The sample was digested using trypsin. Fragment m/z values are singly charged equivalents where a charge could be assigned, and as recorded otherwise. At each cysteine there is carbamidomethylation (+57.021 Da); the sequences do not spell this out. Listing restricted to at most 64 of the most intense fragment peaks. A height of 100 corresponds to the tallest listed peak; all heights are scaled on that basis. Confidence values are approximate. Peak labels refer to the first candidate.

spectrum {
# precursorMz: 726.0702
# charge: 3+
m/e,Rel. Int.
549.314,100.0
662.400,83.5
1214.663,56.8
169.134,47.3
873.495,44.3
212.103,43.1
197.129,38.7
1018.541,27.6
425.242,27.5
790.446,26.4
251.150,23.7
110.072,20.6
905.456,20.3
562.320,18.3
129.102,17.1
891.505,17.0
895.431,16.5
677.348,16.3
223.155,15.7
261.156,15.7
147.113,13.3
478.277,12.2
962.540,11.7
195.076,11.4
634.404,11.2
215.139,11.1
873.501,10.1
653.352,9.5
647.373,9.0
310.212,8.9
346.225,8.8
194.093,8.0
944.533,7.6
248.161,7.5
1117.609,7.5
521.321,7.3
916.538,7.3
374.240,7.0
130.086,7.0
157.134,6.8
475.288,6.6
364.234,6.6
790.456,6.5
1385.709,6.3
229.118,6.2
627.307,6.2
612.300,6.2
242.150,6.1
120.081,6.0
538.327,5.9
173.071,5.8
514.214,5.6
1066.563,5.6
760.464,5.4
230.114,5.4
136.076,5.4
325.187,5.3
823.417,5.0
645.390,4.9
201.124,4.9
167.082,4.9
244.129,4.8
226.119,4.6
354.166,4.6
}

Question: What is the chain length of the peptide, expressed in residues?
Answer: 20 residues.

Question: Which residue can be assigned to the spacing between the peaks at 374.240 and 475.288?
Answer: That is a gap of 101.048, so it matches threonine (T) (residue mass 101.048).

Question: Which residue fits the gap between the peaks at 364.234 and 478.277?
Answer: Gap of 114.043 observed, consistent with residue mass 114.043 for asparagine (N).

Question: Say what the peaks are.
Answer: 110.072 = immonium H, 129.102 = y1-H2O, 130.086 = y1-NH3, 147.113 = y1, 169.134 = int PV-CO, 197.129 = int PV, 201.124 = int LD-CO, 212.103 = int QT-H2O, 215.139 = int TL, 223.155 = a2, 229.118 = int LD, 230.114 = int QT, 242.150 = int LQ, 244.129 = y2-NH3, 251.150 = b2, 261.156 = y2, 310.212 = int PVL, 346.225 = b3-H2O, 364.234 = b3, 374.240 = y3, 425.242 = int PVLD, 475.288 = y4, 478.277 = b4, 521.321 = a5, 538.327 = int PVLDI, 549.314 = b5, 562.320 = y5, 634.404 = a6, 653.352 = int PVLDID, 662.400 = b6, 677.348 = y6, 790.456 = b7, 873.495 = b8-H2O, 891.505 = b8, 905.456 = y8, 944.533 = b9-H2O, 962.540 = b9, 1018.541 = y9, 1117.609 = y10, 1214.663 = y11

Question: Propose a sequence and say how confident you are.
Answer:
- HILNALQTAPVLDIDSTLNK (confidence 99%)

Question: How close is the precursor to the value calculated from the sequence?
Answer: Calculated m/z: 726.0706; error: -0.5 ppm.

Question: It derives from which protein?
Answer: RING-type E3 ubiquitin transferase (LOC118266658, A0A9R0EHZ9, Spodoptera frugiperda), residues 33 to 52.